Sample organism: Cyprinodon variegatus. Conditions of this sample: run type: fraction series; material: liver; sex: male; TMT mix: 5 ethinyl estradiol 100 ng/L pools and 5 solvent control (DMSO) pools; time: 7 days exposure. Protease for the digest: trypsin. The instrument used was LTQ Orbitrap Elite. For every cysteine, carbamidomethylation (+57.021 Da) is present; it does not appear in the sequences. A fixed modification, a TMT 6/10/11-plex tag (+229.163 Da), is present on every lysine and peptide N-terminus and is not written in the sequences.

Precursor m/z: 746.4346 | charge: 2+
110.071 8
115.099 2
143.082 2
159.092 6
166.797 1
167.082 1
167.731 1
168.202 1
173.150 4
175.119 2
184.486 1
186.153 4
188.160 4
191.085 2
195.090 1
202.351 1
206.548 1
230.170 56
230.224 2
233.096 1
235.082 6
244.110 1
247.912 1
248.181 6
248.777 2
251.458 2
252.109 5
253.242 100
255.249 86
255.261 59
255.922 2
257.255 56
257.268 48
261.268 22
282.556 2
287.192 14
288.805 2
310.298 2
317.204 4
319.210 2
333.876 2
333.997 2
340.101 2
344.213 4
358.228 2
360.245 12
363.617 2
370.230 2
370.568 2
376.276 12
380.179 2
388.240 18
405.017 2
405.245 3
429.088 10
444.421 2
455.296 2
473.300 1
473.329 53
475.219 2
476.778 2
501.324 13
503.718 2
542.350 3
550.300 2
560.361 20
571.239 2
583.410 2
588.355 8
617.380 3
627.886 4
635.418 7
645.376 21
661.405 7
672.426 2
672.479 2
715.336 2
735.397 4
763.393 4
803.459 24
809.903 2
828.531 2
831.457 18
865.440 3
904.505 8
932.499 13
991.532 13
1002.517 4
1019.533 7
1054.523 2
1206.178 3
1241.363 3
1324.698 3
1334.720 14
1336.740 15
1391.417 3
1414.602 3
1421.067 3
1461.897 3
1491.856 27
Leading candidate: GTLSGWTSPK
ID confidence: 99%
Formula: C62[13C]8H112N14[15N]2O19
Precursor error: +3.2 ppm
Share of listed intensity explained: 38%
Backbone bonds with an ion: 9 of 9
Observed mass: 1490.855 Da
Residues the ladder does not order: none
Identified fragments: 159.092 = Imm-W | 230.170 = whole tag | 287.192 = b(1) | 360.245 = a(2) | 370.230 = b(2)-H2O | 376.276 = y(1) | 388.240 = b(2) | 473.329 = y(2) | 501.324 = b(3) | 542.350 = y(3)-H2O | 560.361 = y(3) | 588.355 = b(4) | 617.380 = a(5) | 645.376 = b(5) | 661.405 = y(4) | 803.459 = a(6) | 831.457 = b(6) | 904.505 = y(6) | 932.499 = b(7) | 991.532 = y(7) | 1019.533 = b(8) | 1491.856 = p